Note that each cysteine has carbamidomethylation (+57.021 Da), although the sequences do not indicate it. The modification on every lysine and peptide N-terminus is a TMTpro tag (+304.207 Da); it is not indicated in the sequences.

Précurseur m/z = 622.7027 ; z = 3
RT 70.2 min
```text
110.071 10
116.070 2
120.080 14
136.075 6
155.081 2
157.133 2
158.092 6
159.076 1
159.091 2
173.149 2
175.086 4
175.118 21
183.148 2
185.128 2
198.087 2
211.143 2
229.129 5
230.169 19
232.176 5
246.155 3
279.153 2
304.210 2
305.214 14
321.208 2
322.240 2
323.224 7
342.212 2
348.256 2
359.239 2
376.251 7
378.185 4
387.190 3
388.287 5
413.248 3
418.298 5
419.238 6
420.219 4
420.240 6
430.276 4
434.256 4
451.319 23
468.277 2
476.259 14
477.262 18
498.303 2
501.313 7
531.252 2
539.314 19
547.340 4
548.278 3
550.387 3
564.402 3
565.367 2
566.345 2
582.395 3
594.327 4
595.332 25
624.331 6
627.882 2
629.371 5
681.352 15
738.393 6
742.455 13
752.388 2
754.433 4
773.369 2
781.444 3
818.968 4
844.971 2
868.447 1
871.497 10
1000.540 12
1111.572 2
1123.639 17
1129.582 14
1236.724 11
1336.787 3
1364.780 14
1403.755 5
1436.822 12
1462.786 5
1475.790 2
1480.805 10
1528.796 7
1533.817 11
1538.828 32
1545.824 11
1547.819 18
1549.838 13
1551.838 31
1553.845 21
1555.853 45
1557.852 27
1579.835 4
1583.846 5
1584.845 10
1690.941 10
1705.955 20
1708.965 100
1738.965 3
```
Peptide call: KEEELQAALAR
How sure: fairly confident, 90%
Monoisotopic mass: 1865.0868 Da
Precursor error: -0.3 ppm
Peak labels: y1-NH3 (158.092) | y1 (175.118) | y2-NH3 (229.129) | y2 (246.155) | cleaved tag (305.214) | y3-NH3 (342.212) | y3 (359.239) | y4-NH3 (413.248) | y4 (430.276) | b3^2 (498.303) | y5 (501.313) | y6 (629.371) | y7 (742.455) | b8^2 (754.433) | y8 (871.497) | y9 (1000.540) | y10-H2O (1111.572) | y10 (1129.582) | b7 (1436.822)

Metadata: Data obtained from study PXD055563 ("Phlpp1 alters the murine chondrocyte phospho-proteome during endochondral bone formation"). The analysed material came from Mus musculus. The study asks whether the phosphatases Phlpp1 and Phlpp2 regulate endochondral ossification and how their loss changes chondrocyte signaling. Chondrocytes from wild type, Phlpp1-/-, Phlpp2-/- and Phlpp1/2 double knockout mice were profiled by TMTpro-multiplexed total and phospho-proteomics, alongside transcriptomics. The protease used was trypsin. Which instrument? Orbitrap Fusion Lumos.